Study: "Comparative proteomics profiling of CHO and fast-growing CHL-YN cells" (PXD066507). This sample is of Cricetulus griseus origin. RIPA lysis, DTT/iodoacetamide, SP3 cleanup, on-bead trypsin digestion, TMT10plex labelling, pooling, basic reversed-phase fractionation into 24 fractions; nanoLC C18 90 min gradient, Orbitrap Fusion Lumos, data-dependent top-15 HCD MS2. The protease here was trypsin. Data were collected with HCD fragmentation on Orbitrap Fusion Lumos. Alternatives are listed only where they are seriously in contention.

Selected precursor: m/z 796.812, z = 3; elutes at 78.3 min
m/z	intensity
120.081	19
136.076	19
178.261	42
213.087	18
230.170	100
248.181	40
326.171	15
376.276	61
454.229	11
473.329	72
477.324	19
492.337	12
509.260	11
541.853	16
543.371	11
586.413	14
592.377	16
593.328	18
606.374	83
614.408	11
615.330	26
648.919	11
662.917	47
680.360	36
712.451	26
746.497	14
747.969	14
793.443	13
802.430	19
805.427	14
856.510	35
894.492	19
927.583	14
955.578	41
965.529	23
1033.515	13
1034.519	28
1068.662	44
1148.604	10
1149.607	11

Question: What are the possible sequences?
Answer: [+229.1629]-DVK[+229.1629]PIAELVATLSGC[+57.0215]K[+229.1629]
Conf.: 99%

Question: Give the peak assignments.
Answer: 230.170: intact tag, 376.276: y1, 541.853: b6²⁺, 593.328: y3, 606.374: b7²⁺, 662.917: b8²⁺, 680.360: y4, 712.451: b9²⁺, 747.969: b10²⁺, 793.443: y5, 894.492: y6, 965.529: y7

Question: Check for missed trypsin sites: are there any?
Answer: Zero.

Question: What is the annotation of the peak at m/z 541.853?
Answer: The peak at m/z 541.853 belongs to b6²⁺, i.e. the first 6 residues (DVKPIA), charge 2+.

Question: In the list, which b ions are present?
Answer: b6, b7, b8, b9 and b10.

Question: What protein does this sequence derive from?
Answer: Carboxylic ester hydrolase (LOC100765753, A0A8C2N894), residues 259 to 274; the same sequence is also encoded elsewhere (other genes: 2).